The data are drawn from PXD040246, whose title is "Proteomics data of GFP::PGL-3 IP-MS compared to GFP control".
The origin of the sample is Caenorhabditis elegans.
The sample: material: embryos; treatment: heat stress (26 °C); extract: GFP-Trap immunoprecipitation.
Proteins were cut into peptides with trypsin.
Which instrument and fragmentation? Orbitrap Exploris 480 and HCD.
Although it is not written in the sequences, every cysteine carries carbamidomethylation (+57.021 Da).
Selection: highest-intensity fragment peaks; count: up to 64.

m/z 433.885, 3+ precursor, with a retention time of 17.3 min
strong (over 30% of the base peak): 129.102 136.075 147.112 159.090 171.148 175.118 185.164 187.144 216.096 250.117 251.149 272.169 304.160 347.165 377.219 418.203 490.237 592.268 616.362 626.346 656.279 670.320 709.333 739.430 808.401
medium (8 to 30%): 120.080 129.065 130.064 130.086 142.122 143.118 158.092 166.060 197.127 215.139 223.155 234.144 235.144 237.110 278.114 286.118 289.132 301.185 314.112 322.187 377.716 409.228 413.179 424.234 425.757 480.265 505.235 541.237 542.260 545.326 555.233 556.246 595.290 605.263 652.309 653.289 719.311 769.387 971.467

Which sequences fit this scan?
ITNYVNDAHPR (near certain)

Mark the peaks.
y_1	175.118
y_6	709.333
y_2	272.169
imm Y	136.075
y_7	808.401
a_2	187.144
y_4	480.265
a_3	301.185
b_2	215.139
y_5	595.290
b_2-H2O	197.127
y_8	971.467
y_3	409.228
y_1-NH3	158.092

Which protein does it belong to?
Importin N-terminal domain-containing protein (imb-3, Q9N5V3), residues 401 to 411.

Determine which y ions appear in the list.
y1, y2, y3, y4, y5, y6, y7 and y8.